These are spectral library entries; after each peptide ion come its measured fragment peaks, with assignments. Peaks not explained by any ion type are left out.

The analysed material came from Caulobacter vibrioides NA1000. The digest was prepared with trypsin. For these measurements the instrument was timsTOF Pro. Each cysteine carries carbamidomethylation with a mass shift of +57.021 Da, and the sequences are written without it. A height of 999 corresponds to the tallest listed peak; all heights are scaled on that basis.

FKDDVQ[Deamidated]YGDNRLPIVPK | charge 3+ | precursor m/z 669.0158
244.162:33 = y2
468.800:81 = y8++
526.312:18 = y9++
619.994:56 = y16+++
636.356:55 = y11++
663.017:16 = p-H2O+++
700.882:33 = y12++
831.908:52 = b14++
929.981:24 = b16++
936.594:73 = y8
1069.442:42 = b9
1499.830:113 = y13
1614.834:88 = y14
1729.884:204 = y15
2005.040:999 = p
How sure: 0.98

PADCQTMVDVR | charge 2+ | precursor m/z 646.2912
284.123:77 = b3
488.281:30 = y4
597.764:40 = y10++
673.263:62 = b6
720.369:161 = y6
786.292:39 = b7-H2O
848.428:90 = y7
903.361:23 = b8
1008.457:54 = y8
1018.400:40 = b9
1123.481:90 = y9
1291.577:999 = p
How sure: 0.99

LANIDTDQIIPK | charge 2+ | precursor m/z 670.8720
244.163:238 = y2
299.166:577 = b3
357.243:107 = y3
384.257:279 = a4
412.251:104 = b4
458.222:139 = TDQI internal
460.164:81 = DTDQ internal
470.259:74 = DQII internal
510.252:68 = b5-NH3
661.865:147 = p-H2O++
662.360:225 = p-NH3++
814.460:389 = y7
871.413:204 = b8
929.488:999 = y8
967.481:120 = b9-NH3
984.494:237 = b9
1042.572:348 = y9
1156.624:300 = y10
How sure: 0.99

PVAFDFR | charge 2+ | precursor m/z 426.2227
305.157:109 = y2-NH3
322.185:483 = y2
334.136:294 = AFD internal
420.186:69 = y3-NH3
530.259:74 = b5
584.277:99 = y4
655.320:999 = y5
754.382:532 = y6
How sure: 0.95